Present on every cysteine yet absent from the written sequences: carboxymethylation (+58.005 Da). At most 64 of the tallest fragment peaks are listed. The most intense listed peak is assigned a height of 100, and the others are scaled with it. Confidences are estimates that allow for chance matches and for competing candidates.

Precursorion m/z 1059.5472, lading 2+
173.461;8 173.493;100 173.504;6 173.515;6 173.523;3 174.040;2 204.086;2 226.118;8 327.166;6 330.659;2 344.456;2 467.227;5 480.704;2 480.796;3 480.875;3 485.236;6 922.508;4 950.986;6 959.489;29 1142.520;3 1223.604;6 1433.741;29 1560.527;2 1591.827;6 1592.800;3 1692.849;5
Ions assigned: 327.17: int(PQT), 485.24: int(PQTSA), 922.51: y8, 950.99: y17-NH3++, 959.49: y17++, 1223.60: y10, 1433.74: y12, 1591.83: y14, 1692.85: y15
Proposed peptide: TVPQTSAPIWDESASFLIR
Match probability: 0.90
Runners-up: none
Molecular formula: C96H148N24O30; Precursor mass error: +0.2 ppm; Matched intensity: 38%; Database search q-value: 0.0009; Neutral mass: 2117.080 Da

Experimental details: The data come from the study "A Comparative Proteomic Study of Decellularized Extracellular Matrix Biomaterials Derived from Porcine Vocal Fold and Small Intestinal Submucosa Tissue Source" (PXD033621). The sample is from Sus scrofa. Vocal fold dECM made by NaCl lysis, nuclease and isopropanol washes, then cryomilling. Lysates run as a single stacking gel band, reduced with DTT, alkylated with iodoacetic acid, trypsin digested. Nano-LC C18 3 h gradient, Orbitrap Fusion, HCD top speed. Conditions of this sample: material: vocal fold; treatment: decellularized. The digesting enzyme was trypsin. Instrument | Orbitrap Fusion.